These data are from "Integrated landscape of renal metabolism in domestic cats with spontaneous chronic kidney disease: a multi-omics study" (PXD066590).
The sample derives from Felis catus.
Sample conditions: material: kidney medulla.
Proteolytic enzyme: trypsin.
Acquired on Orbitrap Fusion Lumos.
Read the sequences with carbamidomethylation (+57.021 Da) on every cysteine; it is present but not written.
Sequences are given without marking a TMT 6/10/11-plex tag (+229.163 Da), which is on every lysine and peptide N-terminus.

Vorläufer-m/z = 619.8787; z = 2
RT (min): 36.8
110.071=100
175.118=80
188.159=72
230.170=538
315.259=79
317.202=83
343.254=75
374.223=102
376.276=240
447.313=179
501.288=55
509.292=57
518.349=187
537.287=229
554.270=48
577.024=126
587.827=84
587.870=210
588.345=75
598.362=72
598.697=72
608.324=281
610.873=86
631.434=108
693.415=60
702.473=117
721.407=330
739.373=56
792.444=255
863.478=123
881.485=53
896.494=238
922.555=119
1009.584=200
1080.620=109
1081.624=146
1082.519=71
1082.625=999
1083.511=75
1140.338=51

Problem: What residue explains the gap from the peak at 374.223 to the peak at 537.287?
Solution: The separation is 163.064, consistent with tyrosine (Y) at residue mass 163.063.

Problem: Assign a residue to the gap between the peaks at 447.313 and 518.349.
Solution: gap=71.036; residue=alanine (A); residue mass=71.037

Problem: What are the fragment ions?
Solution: [(230.170, "tag ion"), (317.202, "b1"), (374.223, "b2"), (376.276, "y1"), (447.313, "y2"), (509.292, "a3"), (518.349, "y3"), (537.287, "b3"), (608.324, "b4"), (610.873, "precursor-H2O^2"), (631.434, "y4"), (693.415, "a5"), (702.473, "y5"), (721.407, "b5"), (792.444, "b6"), (863.478, "b7"), (922.555, "y7")]

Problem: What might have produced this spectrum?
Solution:
* SGYALAAK, 0.99

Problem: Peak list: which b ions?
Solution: b1, b2, b3, b4, b5, b6 and b7.